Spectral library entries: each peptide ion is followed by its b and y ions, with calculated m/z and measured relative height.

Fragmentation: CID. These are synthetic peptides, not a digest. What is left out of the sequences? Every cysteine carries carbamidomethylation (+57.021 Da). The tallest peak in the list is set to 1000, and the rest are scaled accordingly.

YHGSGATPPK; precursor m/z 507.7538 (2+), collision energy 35
  147.113  10 = y1
  244.166  35 = y2
  257.155  10 = y5++
  287.124  2 = b6++
  301.130  714 = b2
  329.182  34 = y7++
  341.218  177 = y3
  357.693  15 = y8++
  358.151  69 = b3
  386.175  40 = b8++
  426.222  412 = y9++
  434.701  30 = b9++
  442.266  22 = y4
  445.183  43 = b4
  502.204  264 = b5
  513.303  13 = y5
  570.325  59 = y6
  573.242  18 = b6
  657.357  98 = y7
  674.289  189 = b7
  714.378  1000 = y8
  771.342  25 = b8
  851.437  11 = y9
  868.395  4 = b9

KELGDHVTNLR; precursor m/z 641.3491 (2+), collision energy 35
  258.145  32 = b2
  272.142  2 = b5++
  288.203  32 = y2
  370.214  114 = y6++
  371.229  59 = b3
  390.206  1 = b7++
  402.246  52 = y3
  427.728  17 = y7++
  428.250  35 = b4
  440.730  12 = b8++
  456.238  79 = y8++
  503.294  425 = y4
  512.780  582 = y9++
  543.277  324 = b5
  554.293  13 = b10++
  577.302  508 = y10++
  602.362  344 = y5
  680.336  88 = b6
  739.421  1000 = y6
  779.405  147 = b7
  854.448  113 = y7
  880.452  32 = b8
  911.469  397 = y8
  994.495  28 = b9
  1024.553  377 = y9
  1107.579  82 = b10
  1153.596  135 = y10

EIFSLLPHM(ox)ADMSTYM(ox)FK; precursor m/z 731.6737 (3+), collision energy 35
  243.134  39 = b2
  294.181  18 = y2
  353.167  11 = y5++
  390.202  24 = b3
  396.683  4 = y6++
  441.217  142 = y3
  462.204  17 = y7++
  469.261  21 = b8++
  477.234  21 = b4
  519.717  17 = y8++
  542.778  15 = b9++
  555.236  72 = y9++
  578.297  19 = b10++
  590.318  34 = b5
  604.280  64 = y4
  628.753  19 = y10++
  635.810  93 = b11++
  697.283  169 = y11++
  701.331  62 = b12++
  703.403  460 = b6
  705.328  76 = y5
  744.847  7 = b13++
  745.809  1000 = y12++
  792.360  104 = y6
  795.371  32 = b14++
  800.455  15 = b7
  802.351  849 = y13++
  858.893  167 = y14++
  876.902  33 = b15++
  902.409  320 = y15++
  923.400  53 = y7
  937.514  53 = b8
  950.420  46 = b16++
  975.944  695 = y16++
  1023.954  61 = b17++
  1032.486  35 = y17++
  1038.427  45 = y8
  1084.550  7 = b9
  1109.464  6 = y9
  1155.587  30 = b10
  1256.500  12 = y10
  1270.614  6 = b11
  1401.654  1 = b12

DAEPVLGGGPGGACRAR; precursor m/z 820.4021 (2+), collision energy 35
  246.156  7 = y2
  316.114  5 = b3
  402.257  4 = y3
  413.167  6 = b4
  422.714  5 = y8++
  451.225  12 = y9++
  479.735  12 = y10++
  508.246  18 = y11++
  512.235  14 = b5
  562.288  5 = y4
  564.788  28 = y12++
  614.322  7 = y13++
  625.319  12 = b6
  633.325  12 = y5
  662.849  721 = y14++
  682.341  9 = b7
  690.346  5 = y6
  697.828  3 = b15++
  727.370  42 = y15++
  733.346  4 = b16++
  739.362  7 = b8
  747.368  10 = y7
  762.889  1000 = y16++
  796.384  9 = b9
  844.421  11 = y8
  893.436  3 = b10
  901.442  6 = y9
  950.458  3 = b11
  958.464  7 = y10
  1007.479  1 = b12
  1015.485  18 = y11
  1078.516  5 = b13
  1128.569  8 = y12
  1227.637  3 = y13
  1238.547  2 = b14
  1324.690  4 = y14
  1394.648  21 = b15
  1465.685  24 = b16

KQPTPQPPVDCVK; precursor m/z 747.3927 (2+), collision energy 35
  246.181  6 = y2
  257.161  68 = b2
  354.214  7 = b3
  359.184  5 = y6++
  389.216  10 = b7++
  406.212  109 = y3
  407.710  28 = y7++
  455.261  49 = b4
  471.739  3 = y8++
  487.277  5 = b9++
  520.266  229 = y9++
  521.239  79 = y4
  552.314  13 = b5
  570.790  31 = y10++
  619.316  114 = y11++
  620.307  20 = y5
  624.806  70 = b11++
  674.340  454 = b12++
  680.373  142 = b6
  683.345  241 = y12++
  717.360  59 = y6
  777.425  7 = b7
  814.413  661 = y7
  874.478  2 = b8
  942.471  15 = y8
  973.547  29 = b9
  1039.524  402 = y9
  1088.573  142 = b10
  1140.572  37 = y10
  1237.625  1000 = y11
  1248.604  11 = b11
  1347.673  51 = b12
  1365.683  11 = y12

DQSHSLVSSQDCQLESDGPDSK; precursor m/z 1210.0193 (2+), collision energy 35
  446.225  51 = y4
  468.184  60 = b4
  503.246  730 = y5
  555.216  124 = b5
  618.264  61 = y11++
  618.273  61 = y6
  668.300  191 = b6
  705.305  486 = y7
  739.807  79 = y13++
  767.368  574 = b7
  783.323  3 = y14++
  834.348  158 = y8
  854.400  165 = b8
  857.870  25 = b15++
  901.386  15 = b16++
  932.915  10 = y17++
  941.432  48 = b9
  947.432  162 = y9
  958.900  65 = b17++
  1035.937  68 = b19++
  1044.961  233 = y19++
  1069.491  113 = b10
  1075.490  52 = y10
  1088.477  247 = y20++
  1093.451  371 = b20++
  1136.967  36 = b21++
  1152.506  170 = y21++
  1184.518  543 = b11
  1235.521  404 = y11
  1344.548  91 = b12
  1350.548  230 = y12
  1472.607  164 = b13
  1478.606  85 = y13
  1565.638  301 = y14
  1585.691  294 = b14
  1652.670  1000 = y15
  1714.734  411 = b15
  1751.739  291 = y16
  1801.766  74 = b16
  1864.823  78 = y17
  1916.793  621 = b17
  1951.855  119 = y18
  1973.814  64 = b18

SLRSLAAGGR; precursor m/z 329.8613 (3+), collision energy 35
  116.574  2 = y2++
  145.085  20 = y3++
  175.119  10 = y1
  179.116  1 = b3++
  180.603  444 = y4++
  201.123  144 = b2
  216.122  286 = y5++
  222.632  4 = b4++
  232.140  105 = y2
  272.664  25 = y6++
  279.174  249 = b5++
  289.162  1000 = y3
  314.692  574 = b6++
  350.211  441 = b7++
  357.224  60 = b3
  360.199  962 = y4
  378.722  58 = b8++
  394.230  293 = y8++
  407.233  1 = b9++
  431.236  321 = y5
  444.257  18 = b4
  450.772  16 = y9++
  544.320  1 = y6
  557.341  239 = b5
  628.378  250 = b6
  631.352  1 = y7
  699.415  5 = b7

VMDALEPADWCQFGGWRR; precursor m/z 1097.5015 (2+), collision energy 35
  346.143  11 = b3
  417.180  8 = b4
  517.299  8 = y3
  530.264  22 = b5
  574.321  6 = y4
  626.793  618 = y9++
  631.342  41 = y5
  659.307  64 = b6
  684.307  27 = y10++
  756.360  9 = b7
  768.352  449 = y12++
  778.411  20 = y6
  832.873  17 = y13++
  889.415  36 = y14++
  906.469  14 = y7
  924.934  1000 = y15++
  942.424  86 = b9
  982.447  77 = y16++
  1128.503  6 = b10
  1252.579  446 = y9
  1288.534  6 = b11
  1367.606  13 = y10
  1416.592  3 = b12
  1438.643  2 = y11
  1535.696  15 = y12
  1620.682  2 = b14
  1677.704  2 = b15
  1848.860  4 = y15

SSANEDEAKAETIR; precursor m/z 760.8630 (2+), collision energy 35
  246.108  13 = b3
  288.203  40 = y2
  360.151  41 = b4
  389.251  285 = y3
  394.735  22 = y7++
  459.256  11 = y8++
  466.701  11 = b9++
  489.194  118 = b5
  502.220  5 = b10++
  518.293  352 = y4
  581.291  100 = y10++
  589.330  1000 = y5
  604.221  124 = b6
  617.265  14 = b12++
  638.312  490 = y11++
  673.807  735 = b13++
  673.831  735 = y12++
  717.347  667 = y13++
  717.425  667 = y6
  733.263  119 = b7
  788.462  562 = y7
  804.301  98 = b8
  917.505  566 = y8
  932.396  70 = b9
  1003.433  146 = b10
  1032.532  681 = y9
  1132.475  235 = b11
  1161.575  214 = y10
  1233.523  38 = b12
  1275.618  101 = y11
  1346.607  122 = b13
  1346.655  122 = y12

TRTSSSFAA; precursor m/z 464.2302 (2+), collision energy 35
  161.092  62 = y2
  258.156  35 = b2
  267.138  1 = b5++
  308.160  21 = y3
  359.204  5 = b3
  384.188  54 = b7++
  395.193  14 = y4
  419.706  1000 = b8++
  446.236  151 = b4
  533.268  28 = b5
  569.257  10 = y6
  620.300  27 = b6
  670.304  47 = y7
  767.368  190 = b7
  838.405  44 = b8

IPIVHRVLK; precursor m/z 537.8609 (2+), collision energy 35
  211.144  105 = b2
  258.187  15 = y4++
  260.197  33 = y2
  324.228  57 = b3
  326.716  12 = y5++
  359.265  60 = y3
  376.250  34 = y6++
  408.266  139 = b7++
  423.297  96 = b4
  432.793  114 = y7++
  464.808  186 = b8++
  481.319  1000 = y8++
  515.366  426 = y4
  560.355  55 = b5
  652.425  288 = y5
  716.457  88 = b6
  751.494  245 = y6
  815.525  98 = b7
  864.578  190 = y7
  928.609  126 = b8
  961.631  44 = y8